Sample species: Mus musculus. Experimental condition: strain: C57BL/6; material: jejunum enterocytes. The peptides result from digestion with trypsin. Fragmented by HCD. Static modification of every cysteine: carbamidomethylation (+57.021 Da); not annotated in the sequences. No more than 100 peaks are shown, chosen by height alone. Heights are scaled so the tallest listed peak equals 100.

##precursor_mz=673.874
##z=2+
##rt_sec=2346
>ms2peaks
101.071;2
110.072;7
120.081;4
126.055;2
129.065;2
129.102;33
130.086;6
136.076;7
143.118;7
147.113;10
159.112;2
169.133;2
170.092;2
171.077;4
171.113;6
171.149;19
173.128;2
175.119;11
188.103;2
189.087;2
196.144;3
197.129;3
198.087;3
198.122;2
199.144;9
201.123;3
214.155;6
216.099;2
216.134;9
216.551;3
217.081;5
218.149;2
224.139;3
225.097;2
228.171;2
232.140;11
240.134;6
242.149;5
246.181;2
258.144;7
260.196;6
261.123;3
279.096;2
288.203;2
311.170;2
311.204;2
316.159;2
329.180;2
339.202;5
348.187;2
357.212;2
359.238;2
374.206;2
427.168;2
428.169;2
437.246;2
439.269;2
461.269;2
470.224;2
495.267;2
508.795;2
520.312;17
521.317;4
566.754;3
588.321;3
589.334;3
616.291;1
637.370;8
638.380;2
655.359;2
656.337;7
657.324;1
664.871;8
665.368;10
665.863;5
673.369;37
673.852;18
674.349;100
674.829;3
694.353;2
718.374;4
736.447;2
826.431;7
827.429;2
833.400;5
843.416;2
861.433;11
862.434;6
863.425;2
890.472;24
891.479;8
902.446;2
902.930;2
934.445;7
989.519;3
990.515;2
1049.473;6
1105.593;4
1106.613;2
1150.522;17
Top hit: AVSVKPEDPYLK isolated at M+1
Confidence: 0.90
Not ruled out: QLSKPVTFVDGR 0.05
Another sequence also explains some of the peaks.
Elemental formula: C62H100N14O19; Calculated mass: 1344.7289 Da; Precursor neutral mass: 1345.733 Da (M+1 peak); Residues whose order the peaks leave open: A1-V2, P6-D8, P9-Y10
Identified fragments under the best match: y1 147.11; y2 260.20; y4 520.31; y7 861.43; y8 989.52; y8++ 495.27; y10++ 588.32; b2 171.11; b3 258.14; b4 357.21; b8 826.43; y1-H2O 129.10; y1-NH3 130.09; y7-H2O 843.42; b3-H2O 240.13; b4-H2O 339.20; a2 143.12; p++ 673.37; internal PYL 374.21; internal KPED 470.22; Imm-Y 136.08; y4 isotope 521.32; b8 isotope 827.43; y7 isotope 862.43; y8 isotope 990.52
Looks chimeric with: VVTDTDETELAR, 2+, precursor 674.83. Ions: y1 175.12; b2 199.14; y3 359.24; y5 589.33; y6 718.37; y7 833.40; y8 934.45; y9 1049.47; y10 1150.52